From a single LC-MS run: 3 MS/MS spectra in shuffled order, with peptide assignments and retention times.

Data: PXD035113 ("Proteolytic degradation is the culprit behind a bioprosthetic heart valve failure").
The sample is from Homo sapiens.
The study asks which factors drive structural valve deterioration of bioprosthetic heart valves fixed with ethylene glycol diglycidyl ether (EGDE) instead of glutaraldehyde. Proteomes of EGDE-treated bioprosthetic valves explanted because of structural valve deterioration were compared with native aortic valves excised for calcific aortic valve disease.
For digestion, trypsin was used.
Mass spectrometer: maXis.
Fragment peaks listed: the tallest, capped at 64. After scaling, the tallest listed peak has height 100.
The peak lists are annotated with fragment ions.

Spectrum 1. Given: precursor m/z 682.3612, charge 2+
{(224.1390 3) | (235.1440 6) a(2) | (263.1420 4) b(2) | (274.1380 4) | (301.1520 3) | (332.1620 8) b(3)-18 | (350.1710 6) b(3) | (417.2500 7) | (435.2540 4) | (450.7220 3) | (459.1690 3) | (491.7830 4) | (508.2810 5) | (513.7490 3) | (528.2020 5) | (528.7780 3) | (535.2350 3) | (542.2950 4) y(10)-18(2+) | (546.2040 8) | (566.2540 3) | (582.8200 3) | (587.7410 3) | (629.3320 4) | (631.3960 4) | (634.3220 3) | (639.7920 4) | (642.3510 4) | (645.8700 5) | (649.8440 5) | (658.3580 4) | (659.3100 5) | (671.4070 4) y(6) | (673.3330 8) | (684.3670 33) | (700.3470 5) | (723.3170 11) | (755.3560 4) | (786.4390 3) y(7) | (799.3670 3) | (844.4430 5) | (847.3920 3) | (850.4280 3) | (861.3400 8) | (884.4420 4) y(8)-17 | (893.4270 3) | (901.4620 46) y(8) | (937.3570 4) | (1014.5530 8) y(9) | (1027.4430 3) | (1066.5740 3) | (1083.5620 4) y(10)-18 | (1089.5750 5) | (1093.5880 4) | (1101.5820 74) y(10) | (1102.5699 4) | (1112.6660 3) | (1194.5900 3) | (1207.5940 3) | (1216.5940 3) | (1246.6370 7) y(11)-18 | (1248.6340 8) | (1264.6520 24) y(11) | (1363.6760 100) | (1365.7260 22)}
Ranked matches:
- VYSLN[+0.9840]DDLKPAK: 0.95
Recorded at 17.0 min

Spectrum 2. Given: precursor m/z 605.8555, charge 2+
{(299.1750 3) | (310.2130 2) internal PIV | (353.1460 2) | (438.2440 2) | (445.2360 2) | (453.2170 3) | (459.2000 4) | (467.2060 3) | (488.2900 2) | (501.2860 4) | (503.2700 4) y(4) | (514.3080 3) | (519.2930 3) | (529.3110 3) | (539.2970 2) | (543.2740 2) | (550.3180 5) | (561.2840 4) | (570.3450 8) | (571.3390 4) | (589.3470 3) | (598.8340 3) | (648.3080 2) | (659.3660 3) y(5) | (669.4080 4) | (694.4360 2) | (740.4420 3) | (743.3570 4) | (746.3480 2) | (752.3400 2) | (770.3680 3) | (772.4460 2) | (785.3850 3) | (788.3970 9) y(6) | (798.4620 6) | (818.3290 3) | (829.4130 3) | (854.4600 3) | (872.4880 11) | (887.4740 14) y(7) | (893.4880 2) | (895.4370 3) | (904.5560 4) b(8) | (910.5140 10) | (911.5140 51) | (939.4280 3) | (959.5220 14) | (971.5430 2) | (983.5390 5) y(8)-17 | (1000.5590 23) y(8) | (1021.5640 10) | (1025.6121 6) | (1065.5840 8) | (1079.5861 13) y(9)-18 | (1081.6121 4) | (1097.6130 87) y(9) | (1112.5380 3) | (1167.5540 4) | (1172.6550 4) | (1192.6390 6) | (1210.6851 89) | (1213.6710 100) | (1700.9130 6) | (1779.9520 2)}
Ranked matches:
- LPIVERPVC[+57.0215]K: 0.85
- LPLVERPVC[+57.0215]K: 0.15
The I/L forms fit the peaks equally well.
Recorded at 15.0 min

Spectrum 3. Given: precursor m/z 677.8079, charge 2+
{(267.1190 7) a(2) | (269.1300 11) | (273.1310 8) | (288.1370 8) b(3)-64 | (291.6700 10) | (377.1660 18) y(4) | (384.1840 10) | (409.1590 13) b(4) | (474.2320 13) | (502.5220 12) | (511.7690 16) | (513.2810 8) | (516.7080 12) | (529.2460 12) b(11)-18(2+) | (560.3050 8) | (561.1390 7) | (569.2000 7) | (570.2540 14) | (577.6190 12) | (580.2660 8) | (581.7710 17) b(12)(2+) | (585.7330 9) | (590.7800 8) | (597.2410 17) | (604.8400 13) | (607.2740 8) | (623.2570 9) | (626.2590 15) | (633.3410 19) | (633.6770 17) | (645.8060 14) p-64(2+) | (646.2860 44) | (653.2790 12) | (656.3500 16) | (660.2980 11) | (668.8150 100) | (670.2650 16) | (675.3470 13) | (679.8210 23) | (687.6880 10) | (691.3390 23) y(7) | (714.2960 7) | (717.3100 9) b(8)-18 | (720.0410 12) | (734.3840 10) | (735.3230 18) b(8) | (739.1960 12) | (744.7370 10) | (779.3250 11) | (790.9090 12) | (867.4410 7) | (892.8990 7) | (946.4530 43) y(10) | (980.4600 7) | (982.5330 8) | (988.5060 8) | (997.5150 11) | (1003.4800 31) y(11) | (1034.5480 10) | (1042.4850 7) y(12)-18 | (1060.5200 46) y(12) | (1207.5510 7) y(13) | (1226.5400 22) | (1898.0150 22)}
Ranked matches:
- M[+15.9949]FGGPGTASRPSSS: 0.99
Recorded at 10.3 min